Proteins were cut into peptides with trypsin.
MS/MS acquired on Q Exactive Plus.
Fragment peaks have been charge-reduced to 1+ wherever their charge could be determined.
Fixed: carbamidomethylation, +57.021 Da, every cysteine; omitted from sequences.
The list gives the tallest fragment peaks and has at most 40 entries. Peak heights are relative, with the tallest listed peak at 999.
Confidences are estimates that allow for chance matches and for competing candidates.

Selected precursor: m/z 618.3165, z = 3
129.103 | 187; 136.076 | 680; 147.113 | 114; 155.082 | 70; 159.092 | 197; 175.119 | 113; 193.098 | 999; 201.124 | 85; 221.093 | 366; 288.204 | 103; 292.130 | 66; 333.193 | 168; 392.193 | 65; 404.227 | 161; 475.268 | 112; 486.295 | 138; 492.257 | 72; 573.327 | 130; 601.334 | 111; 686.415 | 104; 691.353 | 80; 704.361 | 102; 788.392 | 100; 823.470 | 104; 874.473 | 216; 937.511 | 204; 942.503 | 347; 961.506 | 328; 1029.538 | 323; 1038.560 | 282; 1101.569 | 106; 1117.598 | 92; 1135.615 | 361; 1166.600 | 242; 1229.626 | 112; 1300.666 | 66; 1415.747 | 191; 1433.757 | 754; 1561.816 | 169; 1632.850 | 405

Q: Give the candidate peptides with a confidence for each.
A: GYAGAPGLHSPEQIAAWK - high, 99%

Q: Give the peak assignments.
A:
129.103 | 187 y1-18; 136.076 | 680 immonium Y; 147.113 | 114 y1; 155.082 | 70 int PG; 159.092 | 197 immonium W; 175.119 | 113 ?; 193.098 | 999 a2; 201.124 | 85 ?; 221.093 | 366 b2; 288.204 | 103 ?; 292.130 | 66 b3; 333.193 | 168 y2; 392.193 | 65 ?; 404.227 | 161 y3; 475.268 | 112 y4; 486.295 | 138 ?; 492.257 | 72 int PGLHS; 573.327 | 130 ?; 601.334 | 111 ?; 686.415 | 104 ?; 691.353 | 80 ?; 704.361 | 102 ?; 788.392 | 100 ?; 823.470 | 104 ?; 874.473 | 216 ?; 937.511 | 204 ?; 942.503 | 347 y8; 961.506 | 328 ?; 1029.538 | 323 y9; 1038.560 | 282 ?; 1101.569 | 106 ?; 1117.598 | 92 ?; 1135.615 | 361 ?; 1166.600 | 242 y10; 1229.626 | 112 ?; 1300.666 | 66 ?; 1415.747 | 191 y13-18; 1433.757 | 754 y13; 1561.816 | 169 y15; 1632.850 | 405 y16

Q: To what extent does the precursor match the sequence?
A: The theoretical value, m/z 618.3162, yields a relative error of +0.5 ppm.

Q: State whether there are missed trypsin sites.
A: No site was missed.

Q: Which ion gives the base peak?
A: m/z 193.098 corresponds to a2, i.e. the first 2 residues (GY), charge 1+, minus CO.

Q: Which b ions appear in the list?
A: b2 and b3.